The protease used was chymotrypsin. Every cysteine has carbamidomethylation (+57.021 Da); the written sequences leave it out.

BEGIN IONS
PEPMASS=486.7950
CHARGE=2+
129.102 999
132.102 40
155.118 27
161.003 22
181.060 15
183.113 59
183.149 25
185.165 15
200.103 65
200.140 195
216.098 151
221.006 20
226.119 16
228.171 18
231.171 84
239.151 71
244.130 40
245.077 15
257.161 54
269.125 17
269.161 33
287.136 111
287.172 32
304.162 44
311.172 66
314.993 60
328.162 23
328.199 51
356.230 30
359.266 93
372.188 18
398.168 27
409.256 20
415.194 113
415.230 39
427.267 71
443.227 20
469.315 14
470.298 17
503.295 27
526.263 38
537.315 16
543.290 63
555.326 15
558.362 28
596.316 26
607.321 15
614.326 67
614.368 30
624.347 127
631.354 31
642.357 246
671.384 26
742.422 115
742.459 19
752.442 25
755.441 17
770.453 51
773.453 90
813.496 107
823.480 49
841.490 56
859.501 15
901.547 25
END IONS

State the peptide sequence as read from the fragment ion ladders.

Neutral precursor mass: 971.575 Da, from m/z 486.7950 at charge 2+.

For the y series, read from the C-terminus and start from water plus a proton (19.018):
y1 132.102: +113.084 = L/I
y2 231.171: +99.069 = V
y3 359.266: +128.095 = K
y5 558.362: +199.096 = possibly A + Q (order not shown)
y7 773.453: +215.091 = possibly N + T, or Q + S (order not shown)
y8 901.547: +128.094 = K
Going from the last y ion to the whole peptide (MH+): 71.04 = A

Start at 1.007 (a proton) and follow the b series from the N-terminus:
b2 200.140: +199.133 = possibly A + K (order not shown)
b3 287.172: +87.032 = S
b4 415.230: +128.058 = Q
b6 614.326: +199.096 = possibly A + Q (order not shown)
b7 742.422: +128.096 = K
b8 841.490: +99.068 = V
MH+ less water exceeds the last b ion by 113.08, corresponding to L/I

Partial sequence: AKSQ(199.096 Da)KVL. Each L may be isoleucine.

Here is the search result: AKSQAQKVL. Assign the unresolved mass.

Gap 199.096 -> AQ (199.096)
The whole peptide comes to 971.576 Da, against 971.575 measured.

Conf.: 99%
Annotated peaks: [(132.102, "y1"), (183.113, "b2-NH3"), (200.140, "b2"), (231.171, "y2"), (269.125, "internal SQA-H2O"), (269.161, "b3-H2O"), (287.136, "internal SQA"), (287.172, "b3"), (328.162, "internal QAQ"), (328.199, "internal AQK"), (356.230, "internal QKV"), (359.266, "y3"), (415.194, "internal SQAQ"), (415.230, "b4"), (427.267, "internal AQKV"), (469.315, "y4-H2O"), (470.298, "y4-NH3"), (558.362, "y5"), (596.316, "b6-H2O"), (614.326, "b6"), (742.422, "b7"), (755.441, "y7-H2O"), (773.453, "y7"), (813.496, "a8"), (823.480, "b8-H2O"), (841.490, "b8"), (901.547, "y8")]